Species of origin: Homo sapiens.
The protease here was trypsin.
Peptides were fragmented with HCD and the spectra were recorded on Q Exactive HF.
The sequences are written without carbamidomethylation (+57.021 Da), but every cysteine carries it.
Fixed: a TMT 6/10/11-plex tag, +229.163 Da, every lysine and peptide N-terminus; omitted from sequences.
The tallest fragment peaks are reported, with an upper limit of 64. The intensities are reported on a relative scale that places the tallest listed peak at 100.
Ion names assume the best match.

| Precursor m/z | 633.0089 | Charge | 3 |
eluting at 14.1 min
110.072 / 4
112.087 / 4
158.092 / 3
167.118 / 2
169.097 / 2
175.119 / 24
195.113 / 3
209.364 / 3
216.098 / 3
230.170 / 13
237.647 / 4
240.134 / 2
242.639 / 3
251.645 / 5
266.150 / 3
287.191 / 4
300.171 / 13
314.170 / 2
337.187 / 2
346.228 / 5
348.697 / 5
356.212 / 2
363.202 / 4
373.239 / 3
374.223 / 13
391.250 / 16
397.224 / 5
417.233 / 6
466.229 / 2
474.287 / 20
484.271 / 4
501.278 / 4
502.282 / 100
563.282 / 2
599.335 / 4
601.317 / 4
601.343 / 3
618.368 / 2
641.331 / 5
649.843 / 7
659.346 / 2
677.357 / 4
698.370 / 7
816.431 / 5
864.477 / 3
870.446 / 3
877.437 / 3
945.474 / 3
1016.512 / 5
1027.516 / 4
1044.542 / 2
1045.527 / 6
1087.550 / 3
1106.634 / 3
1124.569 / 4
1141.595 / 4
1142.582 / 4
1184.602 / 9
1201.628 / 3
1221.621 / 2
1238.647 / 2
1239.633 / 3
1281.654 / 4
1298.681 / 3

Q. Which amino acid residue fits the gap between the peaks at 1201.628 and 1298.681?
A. The observed gap, 97.053, agrees with the residue mass of proline (P), 97.053.

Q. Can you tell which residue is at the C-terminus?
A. Arginine, symbol R.

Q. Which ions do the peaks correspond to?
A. {"b3": 502.282, "y1": 175.119, "a3": 474.287, "b2": 374.223, "cleaved tag": 230.170, "y11-NH3": 1184.602, "y12 2+": 649.843, "y13 2+": 698.370, "y7 2+": 417.233, "y12-NH3 2+": 641.331, "y7-NH3": 816.431, "y9-NH3": 1016.512, "a2": 346.228, "y11 2+": 601.317, "b1": 287.191, "y12-NH3": 1281.654, "internal-PPPA": 363.202, "b3-H2O": 484.271, "b4": 599.335, "immonium R-NH3": 112.087, "y11": 1201.628, "y5-NH3": 601.343, "internal-PP": 195.113, "y12": 1298.681, "y10-NH3": 1087.550, "internal-PPA": 266.150, "internal-SQ": 216.098, "y1-NH3": 158.092, "b7": 864.477, "y8-NH3": 945.474, "internal-PA": 169.097, "internal-PPAA": 337.187, "internal-PPAAE": 466.229, "b2-H2O": 356.212, "internal-PP-CO": 167.118, "y5": 618.368, "internal-PPPAAE": 563.282, "internal-PAA": 240.134}

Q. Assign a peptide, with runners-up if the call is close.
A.
- GSQPPPAAESQSSLRR (prob. 99%)

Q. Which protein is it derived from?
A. Band 4.1-like protein 2 (EPB41L2, O43491), residues 46 to 61.

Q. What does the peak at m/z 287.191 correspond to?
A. m/z 287.191 represents b1, namely the first residue (G), charge 1+.